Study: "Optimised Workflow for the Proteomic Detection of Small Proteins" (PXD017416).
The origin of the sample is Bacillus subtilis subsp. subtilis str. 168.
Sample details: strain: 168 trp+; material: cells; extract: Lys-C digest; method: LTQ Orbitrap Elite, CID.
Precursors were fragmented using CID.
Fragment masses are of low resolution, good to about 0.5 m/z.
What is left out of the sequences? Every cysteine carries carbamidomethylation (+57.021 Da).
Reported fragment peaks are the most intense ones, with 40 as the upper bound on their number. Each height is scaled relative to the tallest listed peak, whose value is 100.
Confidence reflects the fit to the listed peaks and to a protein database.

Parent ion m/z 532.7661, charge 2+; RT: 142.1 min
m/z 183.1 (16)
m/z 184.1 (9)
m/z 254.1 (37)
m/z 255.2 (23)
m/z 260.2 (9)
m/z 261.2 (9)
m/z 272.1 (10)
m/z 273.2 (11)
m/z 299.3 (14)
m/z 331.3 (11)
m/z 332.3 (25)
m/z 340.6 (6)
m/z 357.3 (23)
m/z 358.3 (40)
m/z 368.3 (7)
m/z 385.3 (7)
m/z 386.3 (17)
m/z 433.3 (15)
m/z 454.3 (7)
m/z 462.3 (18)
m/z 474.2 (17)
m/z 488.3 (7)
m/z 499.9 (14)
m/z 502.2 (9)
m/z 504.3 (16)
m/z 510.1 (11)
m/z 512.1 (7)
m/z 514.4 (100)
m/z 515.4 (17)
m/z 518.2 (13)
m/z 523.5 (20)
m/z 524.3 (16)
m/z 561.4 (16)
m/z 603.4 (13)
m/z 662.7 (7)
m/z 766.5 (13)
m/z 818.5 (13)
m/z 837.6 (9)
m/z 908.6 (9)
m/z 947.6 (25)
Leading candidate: (carb)-LAAYVQEEV (highly likely)
PTMs: carbamylation on the N-terminus | Elemental formula: C47H73N11O17 | Matched intensity: 28% | Bond coverage: 7 of 8 | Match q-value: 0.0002 | From protein: HPr-like protein Crh (crh, O06976) | Observed mass: 1063.518 Da | Stretches of unproven order: Q6-E7
Fragment annotation: b3 299.3; y3-H2O 358.3; b4 462.3; y4 504.3; b5 561.4; y5 603.4; y6 766.5; b7 818.5; y7 837.6; y8 908.6; b8 947.6